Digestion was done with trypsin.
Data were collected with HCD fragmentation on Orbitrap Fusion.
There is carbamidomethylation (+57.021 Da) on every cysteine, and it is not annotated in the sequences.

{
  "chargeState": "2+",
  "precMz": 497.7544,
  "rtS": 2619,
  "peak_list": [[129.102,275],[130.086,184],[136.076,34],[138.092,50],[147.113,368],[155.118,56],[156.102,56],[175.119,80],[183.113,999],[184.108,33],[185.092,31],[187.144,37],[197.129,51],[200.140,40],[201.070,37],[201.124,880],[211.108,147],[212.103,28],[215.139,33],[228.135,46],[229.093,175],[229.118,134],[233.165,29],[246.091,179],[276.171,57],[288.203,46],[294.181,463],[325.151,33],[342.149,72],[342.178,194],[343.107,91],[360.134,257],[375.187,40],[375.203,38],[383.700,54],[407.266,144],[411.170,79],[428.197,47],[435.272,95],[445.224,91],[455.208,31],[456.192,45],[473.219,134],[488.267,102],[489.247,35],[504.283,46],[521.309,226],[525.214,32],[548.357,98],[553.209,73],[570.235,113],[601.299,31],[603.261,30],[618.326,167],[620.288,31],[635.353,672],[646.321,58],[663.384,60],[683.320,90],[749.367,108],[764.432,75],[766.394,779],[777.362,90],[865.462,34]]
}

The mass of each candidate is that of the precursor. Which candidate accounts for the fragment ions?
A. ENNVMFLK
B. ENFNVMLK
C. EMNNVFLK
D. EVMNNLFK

D, which is EVMNNLFK. Matched b and y fragment ions: 3 for A, 2 for B, 3 for C and 9 for D.

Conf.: 99%
Peak annotations: 129.10 y1-H2O, 130.09 y1-NH3, 147.11 y1, 200.14 internal NL-CO, 201.12 a2, 211.11 b2-H2O, 228.14 internal NL, 229.09 internal NN, 229.12 b2, 246.09 internal MN, 276.17 y2-H2O, 294.18 y2, 342.15 b3-H2O, 342.18 internal NNL, 360.13 internal MNN, 375.19 y6-NH3++, 375.20 internal NLF, 383.70 y6++, 407.27 y3, 456.19 b4-H2O, 473.22 internal MNNL, 489.25 precursor-NH3++, 504.28 y4-NH3, 521.31 y4, 570.24 b5-H2O, 618.33 y5-NH3, 635.35 y5, 683.32 b6-H2O, 749.37 y6-NH3, 766.39 y6, 865.46 y7